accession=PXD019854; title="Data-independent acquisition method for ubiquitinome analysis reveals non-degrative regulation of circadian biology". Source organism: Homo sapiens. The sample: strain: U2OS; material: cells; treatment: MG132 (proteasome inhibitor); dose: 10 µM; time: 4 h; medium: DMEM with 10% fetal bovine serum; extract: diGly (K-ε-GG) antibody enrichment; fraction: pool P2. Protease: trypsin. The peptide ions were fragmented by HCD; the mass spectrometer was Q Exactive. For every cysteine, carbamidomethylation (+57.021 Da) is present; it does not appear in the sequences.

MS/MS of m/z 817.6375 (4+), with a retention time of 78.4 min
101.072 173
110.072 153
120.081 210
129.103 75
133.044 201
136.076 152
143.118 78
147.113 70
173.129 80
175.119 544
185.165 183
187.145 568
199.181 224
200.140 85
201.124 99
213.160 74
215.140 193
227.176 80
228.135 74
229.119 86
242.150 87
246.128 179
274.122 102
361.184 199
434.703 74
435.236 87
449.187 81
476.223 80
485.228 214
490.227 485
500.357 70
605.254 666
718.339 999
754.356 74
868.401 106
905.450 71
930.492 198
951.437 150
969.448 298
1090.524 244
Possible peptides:
* LLDHM(+15.99)QNTPGFM(+15.99)YK(+114.04)NLQCLVIDEADR | 90%
Modifications: oxidation on M5, oxidation on M12 and a diglycine remnant of ubiquitin on K14
Elemental formula: C139H219N39O46S3
Intensity explained: 84%
Bond coverage: 11 of 25
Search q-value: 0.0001
Measured neutral mass: 3266.521 Da
Fragment annotation:
  718.339 y6
  605.254 y5
  175.119 y1
  490.227 y4
  969.448 b8
  1090.524 y9
  199.181 a2
  485.228 b8^2
  120.081 immonium F
  133.044 immonium C(cam)
  361.184 y3
  930.492 y8
  185.165 int. LV-CO
  246.128 int. CL-CO
  101.072 immonium Q
  110.072 immonium H
  136.076 immonium Y
  951.437 b8-H2O
  868.401 b7
  274.122 int. CL
  201.124 int. LD-CO
  242.150 int. LQ
  229.119 int. LD
  200.140 int. NL-CO
  449.187 int. PGFM(+15.99)
  476.223 b8-H2O^2
  227.176 b2
  754.356 b6
  228.135 int. NL
  434.703 b7^2
  213.160 int. LV
  905.450 b8-CH4SO